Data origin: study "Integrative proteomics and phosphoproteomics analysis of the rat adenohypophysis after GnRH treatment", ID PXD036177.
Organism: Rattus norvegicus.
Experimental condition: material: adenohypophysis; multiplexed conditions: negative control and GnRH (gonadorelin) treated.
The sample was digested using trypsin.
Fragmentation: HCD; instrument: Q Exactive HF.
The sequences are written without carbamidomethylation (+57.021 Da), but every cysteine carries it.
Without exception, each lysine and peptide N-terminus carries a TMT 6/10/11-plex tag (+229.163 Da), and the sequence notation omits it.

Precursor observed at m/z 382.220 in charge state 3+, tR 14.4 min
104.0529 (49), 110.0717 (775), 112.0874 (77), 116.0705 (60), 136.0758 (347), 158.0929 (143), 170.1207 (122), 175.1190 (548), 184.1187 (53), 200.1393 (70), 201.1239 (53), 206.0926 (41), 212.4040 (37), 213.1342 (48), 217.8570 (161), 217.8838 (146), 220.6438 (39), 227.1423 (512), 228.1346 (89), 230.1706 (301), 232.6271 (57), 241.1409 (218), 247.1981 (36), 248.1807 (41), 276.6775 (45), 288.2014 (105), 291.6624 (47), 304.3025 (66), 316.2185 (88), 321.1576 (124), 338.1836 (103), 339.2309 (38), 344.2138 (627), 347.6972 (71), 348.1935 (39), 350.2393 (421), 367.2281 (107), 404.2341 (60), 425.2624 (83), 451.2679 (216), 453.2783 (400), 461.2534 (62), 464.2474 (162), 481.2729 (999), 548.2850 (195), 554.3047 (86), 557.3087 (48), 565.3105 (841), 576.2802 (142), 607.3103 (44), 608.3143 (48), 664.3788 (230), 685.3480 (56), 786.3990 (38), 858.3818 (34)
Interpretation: NHVNLYR (near certain)
Chemical formula: C48[13C]4H82N15[15N]O13
Share of listed intensity explained: 70%
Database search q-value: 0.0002
Protein: Phospholipid-transporting ATPase (Atp8a1, A6JDA0)
Annotated peaks:
110.0717 → imm(H)
112.0874 → imm(R-NH3)
136.0758 → imm(Y)
158.0929 → y1-NH3
175.1190 → y1
200.1393 → internal-NL-CO
228.1346 → internal-NL
230.1706 → tag ion
232.6271 → b2-NH3++
241.1409 → b2++
316.2185 → a1
321.1576 → y2-NH3
338.1836 → y2
344.2138 → b1
347.6972 → b4++
404.2341 → b5++
451.2679 → y3
453.2783 → a2
464.2474 → b2-NH3
481.2729 → b2
548.2850 → y4-NH3
565.3105 → y4
664.3788 → y5